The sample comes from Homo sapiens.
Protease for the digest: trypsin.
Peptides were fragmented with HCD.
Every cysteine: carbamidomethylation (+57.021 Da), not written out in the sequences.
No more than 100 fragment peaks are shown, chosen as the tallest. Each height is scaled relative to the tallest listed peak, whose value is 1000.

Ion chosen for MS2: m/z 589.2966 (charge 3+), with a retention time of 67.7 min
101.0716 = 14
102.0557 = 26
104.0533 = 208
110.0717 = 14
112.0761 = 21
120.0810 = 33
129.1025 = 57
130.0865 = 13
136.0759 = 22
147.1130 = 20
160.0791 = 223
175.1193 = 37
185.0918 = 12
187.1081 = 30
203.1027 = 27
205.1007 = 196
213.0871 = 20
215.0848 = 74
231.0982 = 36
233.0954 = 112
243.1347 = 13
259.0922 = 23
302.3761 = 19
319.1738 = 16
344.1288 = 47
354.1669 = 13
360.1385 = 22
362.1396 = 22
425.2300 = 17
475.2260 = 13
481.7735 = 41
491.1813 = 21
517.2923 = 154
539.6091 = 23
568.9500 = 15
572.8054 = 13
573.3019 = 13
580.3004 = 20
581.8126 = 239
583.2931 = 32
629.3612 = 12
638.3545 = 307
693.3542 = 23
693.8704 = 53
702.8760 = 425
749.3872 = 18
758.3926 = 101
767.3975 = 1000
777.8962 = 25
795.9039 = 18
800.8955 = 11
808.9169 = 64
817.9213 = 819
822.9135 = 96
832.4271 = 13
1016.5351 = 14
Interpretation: MTEELEALRSSSLGSR, probability 0.99
Source protein: Serine/threonine-protein kinase MRCK beta (CDC42BPB, Q9Y5S2); Residues: 842-857; Order taken from the database: S10-L13, G14-S15
Peak assignments: 767.3975 y14 2+, 817.9213 y15 2+, 702.8760 y13 2+, 638.3545 y12 2+, 581.8126 y11 2+, 104.0533 M immonium, 205.1007 a2, 517.2923 y10 2+, 233.0954 b2, 758.3926 y14-H2O 2+, 215.0848 b2-H2O, 808.9169 y15-H2O 2+, 693.8704 y13-H2O 2+, 344.1288 b3-H2O, 481.7735 y9 2+, 175.1193 y1, 231.0982 TE internal, 583.2931 precursor-H2O 3+, 203.1027 TE-CO internal, 102.0557 E immonium, 259.0922 EE internal, 693.3542 y7, 362.1396 b3, 360.1385 TEE internal, 491.1813 b4, 213.0871 TE-H2O internal, 425.2300 y8 2+, 319.1738 y3, 573.3019 y11-NH3 2+, 243.1347 EL internal, 572.8054 y11-H2O 2+, 832.4271 y8-NH3